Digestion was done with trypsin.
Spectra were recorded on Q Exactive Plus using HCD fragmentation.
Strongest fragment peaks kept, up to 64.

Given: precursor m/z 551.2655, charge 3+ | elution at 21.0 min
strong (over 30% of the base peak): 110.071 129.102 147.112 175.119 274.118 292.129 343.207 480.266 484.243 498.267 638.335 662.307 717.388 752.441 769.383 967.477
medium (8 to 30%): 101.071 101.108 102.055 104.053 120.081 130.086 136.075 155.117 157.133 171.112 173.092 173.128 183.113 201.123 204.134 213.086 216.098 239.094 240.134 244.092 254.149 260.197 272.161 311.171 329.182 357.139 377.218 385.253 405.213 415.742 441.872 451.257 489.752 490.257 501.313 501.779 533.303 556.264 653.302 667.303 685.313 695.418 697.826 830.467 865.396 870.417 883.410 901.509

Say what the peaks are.
175.119 -> y1 +R | 343.207 -> y3 +PA | 480.266 -> y4 +H | 638.335 -> y6 +SA | 769.383 -> y7 +M | 870.417 -> y8 +T | 967.477 -> y9 +P | 484.243 -> y9++ | 556.264 -> y11++ +GS | 662.307 -> y13++ +PD | 441.872 -> y13+++ | 697.826 -> y14++ +A | 329.182 -> b3 +KEA | 685.313 -> b7 | 883.410 -> b9 +PT | 653.302 -> y13-H2O++ | 240.134 -> b2-H2O | 311.171 -> b3-H2O | 667.303 -> b7-H2O | 865.396 -> b9-H2O | 101.108 -> a1 | 357.139 -> internal PDGS | 102.055 -> imm. E | 104.053 -> imm. M | 110.071 -> imm. H

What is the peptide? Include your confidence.
KEAPDGSPTMSAHPAR (near certain)